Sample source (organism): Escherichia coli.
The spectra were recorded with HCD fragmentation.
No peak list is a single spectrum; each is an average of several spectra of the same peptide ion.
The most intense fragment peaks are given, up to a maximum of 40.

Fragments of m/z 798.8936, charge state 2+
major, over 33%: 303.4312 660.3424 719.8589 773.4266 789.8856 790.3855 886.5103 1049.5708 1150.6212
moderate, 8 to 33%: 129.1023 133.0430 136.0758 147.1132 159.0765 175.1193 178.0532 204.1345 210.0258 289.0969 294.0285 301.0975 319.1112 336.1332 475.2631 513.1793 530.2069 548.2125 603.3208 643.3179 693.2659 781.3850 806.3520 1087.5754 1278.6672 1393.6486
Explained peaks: 147.1132 y1 +K; 204.1345 y2 +G; 475.2631 y4 +RD; 603.3208 y5 +Q; 660.3424 y6 +G; 773.4266 y7 +L; 886.5103 y8 +I; 1049.5708 y9 +Y; 1150.6212 y10 +T; 719.8589 y12++ +C(+57.02)Q; 159.0765 b2 +GT; 548.2125 b5 +C(+57.02)QT; 1393.6486 b12; 129.1023 y1-H2O; 643.3179 y6-NH3; 301.0975 b3-H2O; 530.2069 b5-H2O; 693.2659 b6-H2O; 806.3520 b7-H2O; 789.8856 precursor-H2O++; 790.3855 precursor-NH3++; 289.0969 internal-C(+57.02)Q; 133.0430 imm. C(cam); 136.0758 imm. Y
Possible identities:
1. GTC(+57.02)QTYILGQRDGK | 99%
Share of listed intensity explained: 78%
Backbone bonds with an ion: 10 of 13
Organism: Escherichia coli
Order not fixed by the main ion series: G1-T2, C3-Q4, R11-D12